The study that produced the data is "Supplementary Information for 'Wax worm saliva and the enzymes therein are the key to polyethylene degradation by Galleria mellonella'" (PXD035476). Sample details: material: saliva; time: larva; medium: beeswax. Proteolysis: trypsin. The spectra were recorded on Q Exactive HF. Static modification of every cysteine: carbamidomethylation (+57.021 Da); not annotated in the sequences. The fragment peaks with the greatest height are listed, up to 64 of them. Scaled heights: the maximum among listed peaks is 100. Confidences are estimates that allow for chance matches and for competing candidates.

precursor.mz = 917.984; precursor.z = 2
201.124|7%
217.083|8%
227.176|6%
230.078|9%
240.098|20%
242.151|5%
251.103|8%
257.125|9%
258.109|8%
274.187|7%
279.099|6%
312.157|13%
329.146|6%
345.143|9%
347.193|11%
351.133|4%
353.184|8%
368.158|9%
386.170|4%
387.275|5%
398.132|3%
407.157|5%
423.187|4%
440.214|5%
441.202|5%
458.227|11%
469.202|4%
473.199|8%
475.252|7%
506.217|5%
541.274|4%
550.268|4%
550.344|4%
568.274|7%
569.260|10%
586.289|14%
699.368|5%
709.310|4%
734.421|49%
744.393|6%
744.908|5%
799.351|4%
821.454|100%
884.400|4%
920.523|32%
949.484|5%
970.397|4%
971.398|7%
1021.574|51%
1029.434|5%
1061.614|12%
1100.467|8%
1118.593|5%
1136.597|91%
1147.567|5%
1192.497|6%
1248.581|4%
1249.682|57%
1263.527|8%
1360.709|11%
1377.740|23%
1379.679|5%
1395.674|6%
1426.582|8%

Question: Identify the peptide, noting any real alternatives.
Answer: LSEQQLDTVSPSYIVR
Estimated probability: 99%
Also possible: none

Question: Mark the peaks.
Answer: 201.124 -> b2, 217.083 -> int. SE, 240.098 -> int. EQ-H2O, 242.151 -> int. QL, 251.103 -> int. SY, 257.125 -> int. QQ, 258.109 -> int. EQ, 274.187 -> y2, 312.157 -> b3-H2O, 345.143 -> int. SEQ, 368.158 -> int. EQQ-H2O, 386.170 -> int. EQQ, 387.275 -> y3, 440.214 -> b4-H2O, 441.202 -> b4-NH3, 458.227 -> b4, 473.199 -> int. SEQQ, 568.274 -> b5-H2O, 569.260 -> b5-NH3, 586.289 -> b5, 699.368 -> b6, 734.421 -> y6, 744.393 -> y13-H2O++, 821.454 -> y7, 920.523 -> y8, 1021.574 -> y9, 1118.593 -> y10-H2O, 1136.597 -> y10, 1249.682 -> y11, 1360.709 -> y12-NH3, 1377.740 -> y12

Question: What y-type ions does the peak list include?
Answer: y2, y3, y6, y7, y8, y9, y10, y11 and y12.

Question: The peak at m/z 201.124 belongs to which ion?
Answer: Peak m/z 201.124 -> b2: the first 2 residues (LS), charge 1+.